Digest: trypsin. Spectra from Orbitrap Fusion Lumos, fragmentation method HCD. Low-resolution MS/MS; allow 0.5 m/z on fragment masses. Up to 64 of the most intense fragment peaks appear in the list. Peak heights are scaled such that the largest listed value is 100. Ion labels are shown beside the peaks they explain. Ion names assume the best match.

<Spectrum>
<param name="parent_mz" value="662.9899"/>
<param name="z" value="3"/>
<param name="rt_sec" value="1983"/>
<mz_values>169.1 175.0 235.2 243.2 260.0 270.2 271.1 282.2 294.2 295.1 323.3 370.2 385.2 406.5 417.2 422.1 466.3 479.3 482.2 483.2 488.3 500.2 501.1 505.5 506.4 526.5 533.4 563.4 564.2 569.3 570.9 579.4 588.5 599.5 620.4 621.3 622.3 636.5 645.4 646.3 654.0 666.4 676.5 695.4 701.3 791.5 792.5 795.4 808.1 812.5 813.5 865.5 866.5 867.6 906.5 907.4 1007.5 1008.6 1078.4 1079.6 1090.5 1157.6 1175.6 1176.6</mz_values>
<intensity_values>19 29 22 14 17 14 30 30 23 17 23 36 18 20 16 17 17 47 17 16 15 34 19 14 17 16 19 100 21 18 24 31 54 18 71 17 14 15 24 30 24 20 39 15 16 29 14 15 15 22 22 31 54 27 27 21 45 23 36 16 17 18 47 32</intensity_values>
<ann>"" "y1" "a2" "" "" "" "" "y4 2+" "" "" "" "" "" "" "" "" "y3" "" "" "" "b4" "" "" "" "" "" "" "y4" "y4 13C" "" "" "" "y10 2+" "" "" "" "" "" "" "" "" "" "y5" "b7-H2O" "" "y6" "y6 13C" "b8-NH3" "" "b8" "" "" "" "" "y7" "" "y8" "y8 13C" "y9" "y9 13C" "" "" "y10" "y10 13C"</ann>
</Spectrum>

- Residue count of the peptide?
  Residue count: 18.

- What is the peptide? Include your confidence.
  FDQPGPAVPATDDLPYQR (99%)

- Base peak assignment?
  It is y4 at m/z 563.4: the last 4 residues (PYQR), charge 1+.